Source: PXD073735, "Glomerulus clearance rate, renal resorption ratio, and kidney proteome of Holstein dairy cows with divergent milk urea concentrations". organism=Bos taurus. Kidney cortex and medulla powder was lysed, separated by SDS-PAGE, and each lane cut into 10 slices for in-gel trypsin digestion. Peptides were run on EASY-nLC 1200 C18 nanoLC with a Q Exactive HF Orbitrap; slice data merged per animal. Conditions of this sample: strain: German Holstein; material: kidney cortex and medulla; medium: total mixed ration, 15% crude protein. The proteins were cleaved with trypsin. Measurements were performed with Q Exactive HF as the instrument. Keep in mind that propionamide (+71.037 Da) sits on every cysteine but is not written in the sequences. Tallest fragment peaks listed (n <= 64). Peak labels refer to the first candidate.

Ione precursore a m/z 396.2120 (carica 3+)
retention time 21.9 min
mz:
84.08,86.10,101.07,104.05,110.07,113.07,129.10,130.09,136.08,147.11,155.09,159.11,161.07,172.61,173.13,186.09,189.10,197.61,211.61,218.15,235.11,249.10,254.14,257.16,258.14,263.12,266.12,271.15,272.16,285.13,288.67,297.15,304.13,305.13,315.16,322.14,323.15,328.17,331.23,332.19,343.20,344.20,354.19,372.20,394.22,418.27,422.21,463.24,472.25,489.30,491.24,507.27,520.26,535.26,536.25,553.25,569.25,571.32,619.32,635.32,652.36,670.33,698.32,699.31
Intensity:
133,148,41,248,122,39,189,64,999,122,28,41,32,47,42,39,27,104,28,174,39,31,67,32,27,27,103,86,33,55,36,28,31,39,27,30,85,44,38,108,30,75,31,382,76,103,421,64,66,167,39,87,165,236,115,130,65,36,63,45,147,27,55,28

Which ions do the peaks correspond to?
y1+ = 147.11, y2+ = 218.15, y3+ = 331.23, y4+ = 418.27, y5+ = 489.30, y6+ = 652.36, b2+ = 271.15, b3+ = 372.20, b4+ = 535.26, b5+ = 698.32, y1-H2O+ = 129.10, y1-NH3+ = 130.09, b3-H2O+ = 354.19, a3+ = 344.20, a4+ = 507.27, a5+ = 670.33, YA internal = 235.11, ASI internal = 272.16, YAS-H2O internal = 304.13, YAS internal = 322.14, ASIA internal = 343.20, immonium K-NH3 = 84.08, immonium L/I = 86.10, immonium Y = 136.08

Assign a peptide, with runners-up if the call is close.
1. RNTYYASIAK - 99%